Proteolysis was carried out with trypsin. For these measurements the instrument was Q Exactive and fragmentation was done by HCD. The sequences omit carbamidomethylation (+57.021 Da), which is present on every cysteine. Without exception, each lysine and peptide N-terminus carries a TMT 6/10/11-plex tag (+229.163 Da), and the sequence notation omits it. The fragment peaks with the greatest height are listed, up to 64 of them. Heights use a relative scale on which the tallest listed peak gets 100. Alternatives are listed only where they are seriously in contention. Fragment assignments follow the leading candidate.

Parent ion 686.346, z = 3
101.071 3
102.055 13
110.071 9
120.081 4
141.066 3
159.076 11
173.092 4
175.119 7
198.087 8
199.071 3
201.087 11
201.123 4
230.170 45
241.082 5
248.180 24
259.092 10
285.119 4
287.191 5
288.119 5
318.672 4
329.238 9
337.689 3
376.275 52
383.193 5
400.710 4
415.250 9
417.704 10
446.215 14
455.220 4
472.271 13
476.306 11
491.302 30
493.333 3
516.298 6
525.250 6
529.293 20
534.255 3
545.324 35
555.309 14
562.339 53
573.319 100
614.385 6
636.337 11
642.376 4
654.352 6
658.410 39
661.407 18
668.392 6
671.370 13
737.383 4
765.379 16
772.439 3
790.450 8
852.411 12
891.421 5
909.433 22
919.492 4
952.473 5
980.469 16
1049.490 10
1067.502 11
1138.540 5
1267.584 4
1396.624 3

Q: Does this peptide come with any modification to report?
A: No, none.

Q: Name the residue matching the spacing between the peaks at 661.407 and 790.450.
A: The observed gap, 129.043, agrees with the residue mass of glutamate (E), 129.043.

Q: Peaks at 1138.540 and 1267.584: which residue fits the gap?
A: Spacing 129.044 -> glutamate (E), residue mass 129.043.

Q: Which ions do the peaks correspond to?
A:
102.055  immonium E
120.081  immonium F
230.170  intact tag
288.119  int. SAE
329.238  b1
376.275  y1
476.306  b2
491.302  y2
562.339  y3
636.337  b3
661.407  y4
737.383  a4
765.379  b4
772.439  y5-H2O
790.450  y5
852.411  b5
891.421  b6-H2O
909.433  b6
919.492  y6
952.473  a7
980.469  b7
1049.490  b8-H2O
1067.502  b8
1138.540  b9
1267.584  b10
1396.624  b11

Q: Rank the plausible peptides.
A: VFCESGASAEEVADK
Est. probability: 99%

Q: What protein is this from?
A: Threonine synthase-like 1 (Thnsl1, Q8BH55), residues 201 to 215.

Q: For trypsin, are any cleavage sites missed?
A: No missed cleavages.

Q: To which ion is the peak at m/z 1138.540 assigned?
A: m/z 1138.540 is due to b9, that is, the first 9 residues (VFCESGASA), charge 1+.